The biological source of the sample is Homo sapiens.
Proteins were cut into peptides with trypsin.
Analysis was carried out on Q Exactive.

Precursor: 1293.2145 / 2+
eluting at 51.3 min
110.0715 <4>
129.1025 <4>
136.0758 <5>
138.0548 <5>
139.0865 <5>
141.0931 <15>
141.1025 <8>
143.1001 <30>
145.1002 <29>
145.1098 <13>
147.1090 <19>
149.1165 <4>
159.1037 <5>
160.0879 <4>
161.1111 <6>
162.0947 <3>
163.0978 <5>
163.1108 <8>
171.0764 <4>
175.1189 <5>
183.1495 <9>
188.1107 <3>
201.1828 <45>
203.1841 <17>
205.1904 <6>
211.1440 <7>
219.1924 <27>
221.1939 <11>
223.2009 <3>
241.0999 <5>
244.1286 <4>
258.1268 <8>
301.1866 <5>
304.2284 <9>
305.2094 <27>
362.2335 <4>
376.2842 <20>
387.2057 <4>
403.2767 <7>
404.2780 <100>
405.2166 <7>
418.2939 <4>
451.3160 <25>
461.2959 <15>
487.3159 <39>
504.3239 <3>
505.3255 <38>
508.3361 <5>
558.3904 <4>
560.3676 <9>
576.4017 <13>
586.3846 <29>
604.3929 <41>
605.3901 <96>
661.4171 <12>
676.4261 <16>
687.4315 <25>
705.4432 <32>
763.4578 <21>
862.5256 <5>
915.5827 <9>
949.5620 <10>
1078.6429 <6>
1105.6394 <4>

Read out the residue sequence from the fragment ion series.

The precursor's neutral mass is 2584.414 Da, given m/z 1293.2145 and charge 2+.

Starting from water plus a proton (19.018), the y series reads from the C-terminus:
y1 451.3160: +432.2982 = K(+304.21)
y2 508.3361: +57.0201 = G
y3 605.3901: +97.0540 = P
y4 676.4261: +71.0360 = A
y5 763.4578: +87.0317 = S
y6 862.5256: +99.0678 = V
y7 949.5620: +87.0364 = S
y9 1105.6394: +156.0774 = possibly G + V
MH+ exceeds the last y ion by 1479.78, corresponding to an unresolved gap

For the b series, read from the N-terminus and start from a proton (1.007):
b1 404.2780: +403.2707 = V with the terminal +304.21
b2 505.3255: +101.0475 = T
b3 604.3929: +99.0674 = V
b4 705.4432: +101.0503 = T
b6 915.5827: +210.1395 = possibly L/I + P
b7 1078.6429: +163.0602 = Y

b 1078.6429 plus y 1105.6394 differs from the neutral mass plus two protons by 402.15 = an unresolved gap

That gives (itraq8)-VTVT{210.1395}Y{402.15}{156.0774}SVSAPGK(itraq8); these steps do not settle the rest.

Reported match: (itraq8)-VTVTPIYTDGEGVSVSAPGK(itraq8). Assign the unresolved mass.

210.1395: PI, 210.137 by calculation
402.15: TDGE, 402.139 by calculation
156.0774: GV, 156.090 by calculation
The whole peptide comes to 2584.421 Da, against 2584.414 measured.

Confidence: confident, 99%
Peaks accounted for:
* 136.0758 = Imm-Y
* 183.1495 = PI-28 internal
* 211.1440 = PI internal
* 244.1286 = GVS internal
* 305.2094 = intact tag
* 376.2842 = a(1)
* 404.2780 = b(1)
* 451.3160 = y(1)
* 487.3159 = b(2)-18
* 505.3255 = b(2)
* 508.3361 = y(2)
* 576.4017 = a(3)
* 586.3846 = b(3)-18
* 604.3929 = b(3)
* 605.3901 = y(3)
* 676.4261 = y(4)
* 687.4315 = b(4)-18
* 705.4432 = b(4)
* 763.4578 = y(5)
* 862.5256 = y(6)
* 915.5827 = b(6)
* 949.5620 = y(7)
* 1078.6429 = b(7)
* 1105.6394 = y(9)